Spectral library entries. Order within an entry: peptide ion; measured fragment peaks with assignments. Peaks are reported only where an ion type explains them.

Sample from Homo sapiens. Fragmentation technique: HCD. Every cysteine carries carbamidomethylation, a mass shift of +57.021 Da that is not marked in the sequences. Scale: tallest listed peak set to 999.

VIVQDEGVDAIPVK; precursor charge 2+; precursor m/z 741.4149
101.0707 57 imm. Q
129.1023 223 y1-H2O
130.0860 127 y1-NH3
147.1125 383 y1
169.1330 165 internal-PV-CO
183.1498 38 internal-IP-CO
185.1647 916 a2
197.1281 166 internal-PV
211.1423 34 internal-IP
213.1596 856 b2
228.1340 273 internal-VQ
244.0923 66 internal-QD
246.1816 62 y2
300.1564 38 internal-DAI
312.2273 61 b3
343.2336 999 y3
456.2472 50 internal-IVQD
456.3169 74 y4
472.2057 50 internal-VQDE
527.3569 134 y5
576.7952 53 y11-H2O++
577.3003 55 y11-H2O++ isotope
642.3823 53 y6
798.4698 226 y8
927.5069 74 y9
1042.5376 386 y10
1153.5624 187 y11-NH3
1170.5872 165 y11
1269.6622 228 y12
Estimated confidence: 0.99

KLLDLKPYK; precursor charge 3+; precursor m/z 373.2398
129.1027 999 y1-H2O
130.0867 94 y1-NH3
136.0760 19 imm. Y
147.1132 164 y1
199.1811 105 internal-LL-CO
201.1236 14 internal-LD-CO
204.1187 50 y3++
224.1765 25 b2-H2O
225.1603 97 b2-NH3
227.1757 38 internal-LL
229.1187 25 internal-LD
233.1291 170 internal-PY-CO
242.1869 88 b2
261.1241 128 internal-PY
268.1659 25 y4++
292.1657 22 y2-H2O
310.1769 144 y2
324.7084 250 y5++
337.2604 21 b3-H2O
338.2434 33 b3-NH3
342.2038 69 internal-LLD
355.2704 31 b3
357.2125 16 internal-DLK
367.5627 75 p-NH3+++
382.2205 15 y6++
389.2167 48 y3-H2O
407.2296 778 y3
438.7643 71 y7++
442.3047 18 a4
452.2873 37 b4-H2O
453.2715 245 b4-NH3
470.2957 168 b4
486.7963 13 y8-NH3++
495.3061 56 y8++
517.3145 27 y4-H2O
535.3257 95 y4
555.3909 19 a5
566.3578 19 b5-NH3
583.3838 37 b5
648.4111 33 y5
763.4363 114 y6
876.5201 30 y7
Estimated confidence: 0.99

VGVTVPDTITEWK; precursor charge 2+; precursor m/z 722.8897
129.1025 57 a2
157.0983 39 b2
173.1294 28 internal-VT-CO
183.1138 52 internal-VT-H2O
201.1243 98 internal-VT
240.1354 120 internal-GVT-H2O
256.1665 79 b3
258.1454 57 internal-GVT
329.2185 20 a4
333.1934 69 y2
339.2041 428 b4-H2O
357.2141 183 b4
427.2208 18 internal-PDTI
428.2898 62 a5
438.2726 175 b5-H2O
456.2839 49 b5
495.2532 88 y8++
563.2853 69 y4
657.3108 43 internal-PDTITE
777.4189 62 y6
971.4820 17 y8-H2O
989.4972 999 y8
1088.5701 82 y9
1189.6146 156 y10
Estimated confidence: 0.99

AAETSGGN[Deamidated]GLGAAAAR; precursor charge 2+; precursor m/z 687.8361
115.0873 185 a2
143.0821 417 b2
173.0927 33 internal-AE-CO
175.1196 139 y1
201.0878 156 internal-AE
213.0877 225 internal-ET-H2O
231.0984 82 internal-ET
244.1301 24 a3
246.1564 135 y2
254.1143 30 b3-H2O
272.1245 143 b3
284.1251 113 internal-AET-H2O
302.1365 76 internal-AET
317.1947 153 y3
355.1626 64 b4-H2O
373.1720 102 b4
388.2320 222 y4
442.1913 58 b5-H2O
459.2693 97 y5
499.2133 26 b6-H2O
516.2905 768 y6
543.2682 25 y13-H2O++
556.2387 22 b7-H2O
629.3793 227 y7
678.8359 22 p-H2O++
801.4219 375 y9
858.4446 337 y10
915.4671 999 y11
984.4920 79 y12-H2O
1002.5003 810 y12
1103.5447 291 y13
Estimated confidence: 0.99

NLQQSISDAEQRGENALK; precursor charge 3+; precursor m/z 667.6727
101.0714 295 imm. Q
129.1025 149 y1-H2O
130.0864 122 y1-NH3
147.1129 270 y1
200.1395 999 a2
211.1076 61 b2-NH3
216.0974 74 internal-QS
228.1343 323 b2
257.1245 62 internal-QQ
260.1963 104 y2
356.1880 151 b3
558.2938 164 y10++
659.3243 478 y12++
715.8660 148 y13++
759.3813 567 y14++
814.4056 138 y15-H2O++
814.8977 316 y15-NH3++
823.4109 373 y15++
878.4321 155 y16-H2O++
878.9283 348 y16-NH3++
886.4247 106 b8
887.4383 390 y16++
915.4969 66 y8
1115.5764 57 y10
1317.6451 81 y12
1318.6431 82 y12 isotope
Estimated confidence: 0.99